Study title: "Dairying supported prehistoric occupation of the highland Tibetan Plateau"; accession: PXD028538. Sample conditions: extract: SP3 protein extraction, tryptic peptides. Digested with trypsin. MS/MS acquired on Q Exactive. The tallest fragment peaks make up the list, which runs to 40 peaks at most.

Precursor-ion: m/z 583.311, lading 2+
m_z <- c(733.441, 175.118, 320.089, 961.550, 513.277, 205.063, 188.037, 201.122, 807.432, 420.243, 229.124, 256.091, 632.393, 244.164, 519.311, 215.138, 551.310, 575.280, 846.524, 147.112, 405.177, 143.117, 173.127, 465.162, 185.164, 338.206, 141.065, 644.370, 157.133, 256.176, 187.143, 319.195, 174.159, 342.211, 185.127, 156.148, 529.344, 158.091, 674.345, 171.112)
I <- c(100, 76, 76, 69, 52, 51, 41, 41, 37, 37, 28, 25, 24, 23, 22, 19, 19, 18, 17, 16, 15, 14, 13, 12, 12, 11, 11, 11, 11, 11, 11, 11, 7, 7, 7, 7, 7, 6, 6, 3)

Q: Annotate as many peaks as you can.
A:
m/z 147.112: y1 +K
m/z 319.195: y3 +TA
m/z 420.243: y4 +T
m/z 519.311: y5 +V
m/z 632.393: y6 +I
m/z 733.441: y7 +T
m/z 846.524: y8 +I
m/z 961.550: y9 +D
m/z 205.063: b2 +GM[Oxidation]
m/z 320.089: b3 +D
m/z 201.122: y2-NH3
m/z 141.065: b2-CH4SO
m/z 256.091: b3-CH4SO
m/z 551.310: parent-CH4SO(2+)
m/z 187.143: int IT-CO
m/z 215.138: int IT

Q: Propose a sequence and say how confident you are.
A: GM[Oxidation]DITIVTTAK
Match confidence: very strong, 99%

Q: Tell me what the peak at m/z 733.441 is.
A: The ion at m/z 733.441 is y7, corresponding to the last 7 residues (TIVTTAK), charge 1+.

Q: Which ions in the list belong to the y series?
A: y1, y3, y4, y5, y6, y7, y8 and y9.

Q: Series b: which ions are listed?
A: b2 and b3.